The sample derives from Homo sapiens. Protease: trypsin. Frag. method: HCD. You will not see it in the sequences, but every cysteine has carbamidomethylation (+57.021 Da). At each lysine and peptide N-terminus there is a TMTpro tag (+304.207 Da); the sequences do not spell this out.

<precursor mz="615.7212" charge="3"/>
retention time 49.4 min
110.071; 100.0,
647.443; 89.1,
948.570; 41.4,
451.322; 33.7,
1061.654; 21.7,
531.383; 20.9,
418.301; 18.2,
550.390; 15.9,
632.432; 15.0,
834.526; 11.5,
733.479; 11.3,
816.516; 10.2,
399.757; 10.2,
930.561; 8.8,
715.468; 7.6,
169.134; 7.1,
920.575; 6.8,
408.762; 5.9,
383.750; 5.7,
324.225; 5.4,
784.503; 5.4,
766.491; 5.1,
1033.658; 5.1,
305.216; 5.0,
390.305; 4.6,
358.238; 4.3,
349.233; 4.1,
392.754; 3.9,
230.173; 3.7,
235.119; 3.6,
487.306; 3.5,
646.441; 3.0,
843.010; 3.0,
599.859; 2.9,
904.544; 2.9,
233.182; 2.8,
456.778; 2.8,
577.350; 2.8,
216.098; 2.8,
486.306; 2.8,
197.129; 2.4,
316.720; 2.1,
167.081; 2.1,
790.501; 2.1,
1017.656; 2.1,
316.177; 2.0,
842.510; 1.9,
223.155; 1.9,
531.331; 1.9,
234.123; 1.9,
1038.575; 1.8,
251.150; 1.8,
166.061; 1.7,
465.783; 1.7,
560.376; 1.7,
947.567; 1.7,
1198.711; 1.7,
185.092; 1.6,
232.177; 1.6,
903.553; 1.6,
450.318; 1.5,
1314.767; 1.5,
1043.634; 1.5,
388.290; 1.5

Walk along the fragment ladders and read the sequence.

Precursor m/z 615.7212 at 3+ works out to 1844.142 Da neutral mass.

The y series goes from the C-terminus, and its starting value is water plus a proton (19.018):
y1 451.322: +432.304 = K(+304.21)
y2 550.390: +99.068 = V
y3 647.443: +97.053 = P
y4 784.503: +137.060 = H
y? 1314.767: +530.264 = an unresolved gap
From the last y ion to the intact peptide (MH+): 530.38 = possibly L/I + L/I, after taking off the terminal +304.21

b series, read from the N-terminus, beginning at a proton (1.007):
b1 418.301: +417.294 = L/I with the terminal +304.21
b2 531.383: +113.082 = L/I
b3 632.432: +101.049 = T
b4 733.479: +101.047 = T
b5 834.526: +101.047 = T
b6 948.570: +114.044 = N
b7 1061.654: +113.084 = L/I
b8 1198.711: +137.057 = H
From the last b ion to the whole peptide (MH+, less water): 628.43 = an unresolved gap

Peptide: IITTTNLHPVK | calculated mass: 1844.138 Da. Note that the steps do not separate L from I.

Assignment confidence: 0.99
Identified fragments: 110.071: immonium H; 169.134: internal PV-CO; 197.129: internal PV; 216.098: internal TN; 223.155: internal LH-CO; 235.119: internal HP; 251.150: internal LH; 305.216: tag ion; 324.225: y3++; 390.305: a1; 392.754: y4++; 418.301: b1; 451.322: y1; 531.383: b2; 550.390: y2; 599.859: b8++; 632.432: b3; 647.443: y3; 715.468: b4-H2O; 733.479: b4; 766.491: y4-H2O; 784.503: y4; 816.516: b5-H2O; 834.526: b5; 920.575: a6; 930.561: b6-H2O; 948.570: b6; 1033.658: a7; 1043.634: b7-H2O; 1061.654: b7; 1198.711: b8; 1314.767: y9